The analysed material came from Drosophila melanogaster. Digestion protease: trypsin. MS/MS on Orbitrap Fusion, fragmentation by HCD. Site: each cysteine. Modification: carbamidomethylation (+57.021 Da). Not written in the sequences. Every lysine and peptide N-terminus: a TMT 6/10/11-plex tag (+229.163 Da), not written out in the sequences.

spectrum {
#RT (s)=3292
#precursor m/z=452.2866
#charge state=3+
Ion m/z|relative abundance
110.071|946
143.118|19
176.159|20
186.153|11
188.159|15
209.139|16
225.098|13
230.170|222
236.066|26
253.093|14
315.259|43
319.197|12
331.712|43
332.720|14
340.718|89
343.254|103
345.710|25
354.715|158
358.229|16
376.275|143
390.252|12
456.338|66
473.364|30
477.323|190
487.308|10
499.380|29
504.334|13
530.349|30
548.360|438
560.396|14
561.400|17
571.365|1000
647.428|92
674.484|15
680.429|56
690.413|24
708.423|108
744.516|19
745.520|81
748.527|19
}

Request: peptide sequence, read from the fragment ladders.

The neutral mass of the precursor (m/z 452.2866, 3+) is 1353.838 Da.

y series (read from the C-terminus; start 19.018, water plus a proton):
y1 376.275: +357.257 = K(+229.16)
y2 477.323: +101.048 = T
y3 548.360: +71.037 = A
y4 647.428: +99.068 = V
How far from the last y ion to MH+? 707.42 = residues not identified by this step

b series read N-terminus first; origin at a proton (1.007):
b1 343.254: +342.247 = L/I with the terminal +229.16
b2 456.338: +113.084 = L/I
b3 571.365: +115.027 = D
b4 708.423: +137.058 = H

The peptide that matches is ILDHVATK, with a calculated mass of 1353.839 Da. The mass differences alone cannot distinguish L from I.

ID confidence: 99%
Marked peaks:
376.275 → y1
477.323 → y2
548.360 → y3
647.428 → y4
343.254 → b1
456.338 → b2
571.365 → b3
708.423 → b4
354.715 → b4++
530.349 → y3-H2O
690.413 → b4-H2O
345.710 → b4-H2O++
315.259 → a1
680.429 → a4
225.098 → int DH-CO
253.093 → int DH
110.071 → immonium H
230.170 → whole tag